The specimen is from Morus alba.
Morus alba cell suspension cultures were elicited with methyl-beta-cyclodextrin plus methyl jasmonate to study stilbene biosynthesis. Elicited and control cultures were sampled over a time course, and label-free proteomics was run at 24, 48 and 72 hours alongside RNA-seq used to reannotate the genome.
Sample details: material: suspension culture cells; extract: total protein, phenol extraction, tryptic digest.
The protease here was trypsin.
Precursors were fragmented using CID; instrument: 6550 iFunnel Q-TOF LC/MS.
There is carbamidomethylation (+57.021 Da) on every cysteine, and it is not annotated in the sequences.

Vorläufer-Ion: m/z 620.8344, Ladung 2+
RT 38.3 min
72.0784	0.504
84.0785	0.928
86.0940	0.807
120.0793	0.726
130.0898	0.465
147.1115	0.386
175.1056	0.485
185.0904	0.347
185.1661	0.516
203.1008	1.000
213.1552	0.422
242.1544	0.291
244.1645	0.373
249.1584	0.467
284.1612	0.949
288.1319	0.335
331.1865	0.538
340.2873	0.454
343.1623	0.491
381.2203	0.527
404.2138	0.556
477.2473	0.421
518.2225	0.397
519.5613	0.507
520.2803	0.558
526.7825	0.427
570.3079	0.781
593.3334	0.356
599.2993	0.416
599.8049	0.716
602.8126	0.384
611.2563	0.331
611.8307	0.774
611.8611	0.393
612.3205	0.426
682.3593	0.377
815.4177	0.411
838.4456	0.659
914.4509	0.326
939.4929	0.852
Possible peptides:
1) TTVTGVEMFKK (secure)
Elemental formula: C55H93N13O17S
Mass error: +0.8 ppm
Explained intensity: 39%
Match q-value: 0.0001
Protein match: Elongation factor Tu (L484_025018, W9QVI5)
Stretches of unproven order: G5-V6, E7-K10
Peak assignments:
ion	m/z
immonium V	72.0784
immonium F	120.0793
y1+	147.1115
a2+	175.1056
b2-H2O+	185.0904
b2+	203.1008
b3-H2O+	284.1612
y10++	570.3079
precursor-H2O++	611.8307
precursor-NH3++	612.3205
y5+	682.3593
y7+	838.4456
y8+	939.4929